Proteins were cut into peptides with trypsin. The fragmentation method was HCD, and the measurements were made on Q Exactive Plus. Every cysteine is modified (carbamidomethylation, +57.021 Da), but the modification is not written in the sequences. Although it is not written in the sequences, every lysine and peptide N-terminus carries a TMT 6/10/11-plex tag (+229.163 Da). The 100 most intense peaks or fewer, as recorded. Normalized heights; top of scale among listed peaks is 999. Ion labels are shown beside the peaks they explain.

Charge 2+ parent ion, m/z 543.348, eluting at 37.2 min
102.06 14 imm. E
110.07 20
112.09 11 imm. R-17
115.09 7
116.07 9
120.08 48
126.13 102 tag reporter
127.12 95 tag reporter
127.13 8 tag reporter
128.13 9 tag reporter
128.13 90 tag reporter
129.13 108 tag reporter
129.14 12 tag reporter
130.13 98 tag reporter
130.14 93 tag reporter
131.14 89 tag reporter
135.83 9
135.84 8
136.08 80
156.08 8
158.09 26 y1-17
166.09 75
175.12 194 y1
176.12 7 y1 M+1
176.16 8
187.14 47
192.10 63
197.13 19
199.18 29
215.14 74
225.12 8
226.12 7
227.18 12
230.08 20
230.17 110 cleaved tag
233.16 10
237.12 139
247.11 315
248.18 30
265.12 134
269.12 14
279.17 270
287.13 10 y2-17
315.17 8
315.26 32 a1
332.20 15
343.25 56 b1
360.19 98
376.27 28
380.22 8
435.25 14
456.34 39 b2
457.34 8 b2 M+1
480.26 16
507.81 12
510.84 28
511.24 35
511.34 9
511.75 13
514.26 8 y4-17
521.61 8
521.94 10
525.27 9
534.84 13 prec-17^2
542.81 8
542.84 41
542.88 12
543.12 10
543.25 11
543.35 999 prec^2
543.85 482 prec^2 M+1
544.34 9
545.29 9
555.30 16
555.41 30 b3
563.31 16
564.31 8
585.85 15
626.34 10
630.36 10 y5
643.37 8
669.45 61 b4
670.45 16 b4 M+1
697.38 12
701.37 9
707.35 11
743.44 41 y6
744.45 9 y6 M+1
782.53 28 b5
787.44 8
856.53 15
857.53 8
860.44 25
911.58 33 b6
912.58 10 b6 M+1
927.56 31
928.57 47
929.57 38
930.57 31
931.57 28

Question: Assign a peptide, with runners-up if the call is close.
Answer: IIVNLER
Estimated confidence: high
Alternative assignments: -

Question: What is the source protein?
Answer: Phosphate-specific transport system accessory protein PhoU (phoU, A0ABX6NKP7), residues 86 to 92.

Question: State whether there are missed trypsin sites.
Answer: None were missed.

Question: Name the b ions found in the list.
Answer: b1, b2, b3, b4, b5 and b6.